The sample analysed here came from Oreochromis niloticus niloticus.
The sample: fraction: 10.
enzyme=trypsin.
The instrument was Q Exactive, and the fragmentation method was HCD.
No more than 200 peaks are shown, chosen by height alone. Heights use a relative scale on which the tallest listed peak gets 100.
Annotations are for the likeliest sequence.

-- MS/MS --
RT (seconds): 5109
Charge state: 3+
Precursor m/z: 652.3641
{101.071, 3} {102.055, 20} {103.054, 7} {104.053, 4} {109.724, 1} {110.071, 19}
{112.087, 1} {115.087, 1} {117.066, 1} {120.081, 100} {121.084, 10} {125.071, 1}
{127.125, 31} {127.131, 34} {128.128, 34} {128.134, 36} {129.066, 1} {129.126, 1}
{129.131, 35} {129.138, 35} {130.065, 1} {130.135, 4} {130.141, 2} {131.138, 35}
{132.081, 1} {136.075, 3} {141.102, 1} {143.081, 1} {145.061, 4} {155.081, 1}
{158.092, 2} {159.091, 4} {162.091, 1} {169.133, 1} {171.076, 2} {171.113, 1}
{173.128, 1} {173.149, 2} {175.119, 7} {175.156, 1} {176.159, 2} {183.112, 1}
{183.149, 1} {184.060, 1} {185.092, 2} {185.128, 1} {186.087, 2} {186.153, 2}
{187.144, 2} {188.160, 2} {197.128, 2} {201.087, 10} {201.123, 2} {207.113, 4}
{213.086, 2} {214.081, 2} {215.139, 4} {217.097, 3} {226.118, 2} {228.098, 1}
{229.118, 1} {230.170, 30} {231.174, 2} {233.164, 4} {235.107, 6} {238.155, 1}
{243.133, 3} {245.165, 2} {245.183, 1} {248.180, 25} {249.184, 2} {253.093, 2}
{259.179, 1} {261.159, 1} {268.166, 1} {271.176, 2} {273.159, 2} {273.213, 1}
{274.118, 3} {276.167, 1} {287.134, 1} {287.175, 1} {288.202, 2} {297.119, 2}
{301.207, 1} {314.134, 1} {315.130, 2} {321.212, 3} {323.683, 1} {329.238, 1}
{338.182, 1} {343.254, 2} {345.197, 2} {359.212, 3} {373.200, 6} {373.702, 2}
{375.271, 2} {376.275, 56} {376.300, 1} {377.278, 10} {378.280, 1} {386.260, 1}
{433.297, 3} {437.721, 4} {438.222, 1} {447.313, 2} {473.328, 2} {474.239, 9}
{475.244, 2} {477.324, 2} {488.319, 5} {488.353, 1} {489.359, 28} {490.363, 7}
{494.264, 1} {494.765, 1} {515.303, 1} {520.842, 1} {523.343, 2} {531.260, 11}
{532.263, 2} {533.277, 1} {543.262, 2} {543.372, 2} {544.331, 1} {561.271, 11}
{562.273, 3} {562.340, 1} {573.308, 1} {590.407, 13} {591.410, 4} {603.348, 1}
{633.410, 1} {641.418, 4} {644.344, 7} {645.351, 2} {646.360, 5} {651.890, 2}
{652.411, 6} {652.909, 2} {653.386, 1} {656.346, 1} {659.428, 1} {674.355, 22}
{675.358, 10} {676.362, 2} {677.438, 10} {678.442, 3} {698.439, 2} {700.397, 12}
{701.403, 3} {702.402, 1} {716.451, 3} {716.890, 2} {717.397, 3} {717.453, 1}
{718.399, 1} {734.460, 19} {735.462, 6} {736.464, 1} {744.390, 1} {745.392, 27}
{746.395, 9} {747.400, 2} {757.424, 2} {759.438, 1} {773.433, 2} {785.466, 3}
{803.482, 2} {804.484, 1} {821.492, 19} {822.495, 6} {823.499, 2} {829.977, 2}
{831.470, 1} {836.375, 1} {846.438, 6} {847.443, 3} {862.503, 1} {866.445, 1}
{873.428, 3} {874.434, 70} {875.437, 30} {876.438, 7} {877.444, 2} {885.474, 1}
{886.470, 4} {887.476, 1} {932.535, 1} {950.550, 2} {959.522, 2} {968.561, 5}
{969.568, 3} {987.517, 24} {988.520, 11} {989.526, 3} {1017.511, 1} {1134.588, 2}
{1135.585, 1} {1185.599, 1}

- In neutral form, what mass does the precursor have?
  1954.070 Da; that is (m/z − 1.00728) times 3.

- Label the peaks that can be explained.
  [(120.081, "imm. F"), (874.434, "b6"), (376.275, "y1"), (128.134, "reporter ion"), (129.131, "reporter ion"), (131.138, "reporter ion"), (129.138, "reporter ion"), (127.131, "reporter ion"), (128.128, "reporter ion"), (127.125, "reporter ion"), (875.437, "b6 iso1"), (230.170, "cleaved tag"), (489.359, "y2"), (745.392, "b5"), (987.517, "b7"), (674.355, "b4"), (102.055, "imm. E"), (821.492, "y6"), (734.460, "y5"), (590.407, "y3"), (561.271, "b3"), (988.520, "b7 iso1"), (677.438, "y4"), (675.358, "b4 iso1"), (201.087, "internal-AE"), (121.084, "imm. F iso1"), (377.278, "y1 iso1"), (746.395, "b5 iso1"), (474.239, "b2"), (876.438, "b6 iso2"), (490.363, "y2 iso1"), (822.495, "y6 iso1"), (846.438, "a6"), (735.462, "y5 iso1"), (235.107, "internal-FS"), (646.360, "prec-H2O³⁺"), (968.561, "y7"), (207.113, "internal-FS-CO"), (233.164, "internal-LF-CO"), (591.410, "y3 iso1"), (130.135, "reporter ion"), (145.061, "internal-SG"), (215.139, "internal-TL"), (989.526, "b7 iso2"), (562.273, "b3 iso1"), (717.397, "a5"), (716.451, "y5-H2O"), (969.568, "y7 iso1"), (847.443, "a6 iso1"), (217.097, "internal-FS-H2O"), (243.133, "internal-EL"), (678.442, "y4 iso1"), (359.212, "b1"), (1134.588, "b8"), (130.141, "reporter ion"), (803.482, "y6-H2O"), (197.128, "internal-TL-H2O"), (231.174, "cleaved tag iso1"), (201.123, "internal-SL"), (187.144, "internal-TL-CO"), (950.550, "y7-H2O"), (747.400, "b5 iso2"), (543.262, "b3-H2O"), (959.522, "a7"), (475.244, "b2 iso1"), (676.362, "b4 iso2"), (877.444, "b6 iso3"), (823.499, "y6 iso2"), (804.484, "y6-H2O iso1"), (117.066, "internal-SG-CO"), (533.277, "a3"), (656.346, "b4-H2O"), (378.280, "y1 iso2"), (718.399, "a5 iso1"), (173.128, "internal-SL-CO"), (736.464, "y5 iso2"), (1135.585, "b8 iso1"), (245.183, "y2²⁺"), (659.428, "y4-H2O"), (261.159, "internal-LF"), (185.128, "internal-LA"), (183.112, "internal-SL-H2O"), (717.453, "y5-H2O iso1"), (129.126, "reporter ion")]

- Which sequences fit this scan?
  (tmt)-EDSLAELFSGSTLK(tmt) [0.99]

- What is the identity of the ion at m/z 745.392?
  That peak, m/z 745.392, is b5: the first 5 residues (EDSLA), charge 1+.

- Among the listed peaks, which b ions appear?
  b1, b2, b3, b4, b5, b6, b7 and b8.

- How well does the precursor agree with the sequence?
  The mass error is +2.0 ppm, as the calculated m/z is 652.3628.

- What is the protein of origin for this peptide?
  m7GpppX diphosphatase (DCPS, I3KFK5), residues 88 to 101.